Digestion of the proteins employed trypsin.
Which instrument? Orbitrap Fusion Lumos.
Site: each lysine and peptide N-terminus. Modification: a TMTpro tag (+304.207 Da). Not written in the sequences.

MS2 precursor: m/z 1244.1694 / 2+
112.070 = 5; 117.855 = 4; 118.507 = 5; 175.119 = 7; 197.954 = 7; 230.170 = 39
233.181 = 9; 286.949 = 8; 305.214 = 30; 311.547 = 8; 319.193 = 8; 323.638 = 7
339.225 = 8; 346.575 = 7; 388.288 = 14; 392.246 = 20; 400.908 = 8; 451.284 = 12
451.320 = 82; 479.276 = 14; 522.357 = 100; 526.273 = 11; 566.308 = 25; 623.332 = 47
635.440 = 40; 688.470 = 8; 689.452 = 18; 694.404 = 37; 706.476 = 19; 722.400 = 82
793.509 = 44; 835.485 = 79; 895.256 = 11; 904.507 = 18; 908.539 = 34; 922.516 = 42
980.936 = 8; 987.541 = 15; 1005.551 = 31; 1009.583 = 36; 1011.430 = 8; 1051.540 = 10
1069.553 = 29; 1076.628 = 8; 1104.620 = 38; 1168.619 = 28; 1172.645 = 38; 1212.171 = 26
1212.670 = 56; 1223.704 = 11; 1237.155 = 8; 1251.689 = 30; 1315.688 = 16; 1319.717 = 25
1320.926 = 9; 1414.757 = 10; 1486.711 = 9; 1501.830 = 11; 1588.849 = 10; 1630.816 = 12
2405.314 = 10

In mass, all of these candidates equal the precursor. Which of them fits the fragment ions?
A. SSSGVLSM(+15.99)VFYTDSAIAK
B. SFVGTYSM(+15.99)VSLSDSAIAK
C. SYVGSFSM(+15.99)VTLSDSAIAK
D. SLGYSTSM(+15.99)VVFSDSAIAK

Answer: A

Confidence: confident, 99%
Peaks accounted for: 522.357 = y2, 722.400 = b5, 451.320 = y1, 835.485 = b6, 1212.670 = prec-CH4SO++ M+1, 623.332 = b4, 793.509 = y5, 922.516 = b7, 635.440 = y3, 1104.620 = b9-CH4SO, 1172.645 = y8, 694.404 = a5, 1009.583 = y7, 908.539 = y6, 1005.551 = b8-CH4SO, 305.214 = whole tag, 1251.689 = b10-CH4SO, 1069.553 = b8, 1168.619 = b9, 1212.171 = prec-CH4SO++, 1319.717 = y9, 566.308 = b3, 392.246 = b1, 706.476 = y4, 689.452 = y4-NH3, 904.507 = b7-H2O, 1315.688 = b10, 479.276 = b2, 1630.816 = b13-CH4SO, 451.284 = a2, 1501.830 = y11-CH4SO, 1414.757 = b11-CH4SO, 1051.540 = b8-H2O, 1588.849 = y12-CH4SO, 688.470 = y4-H2O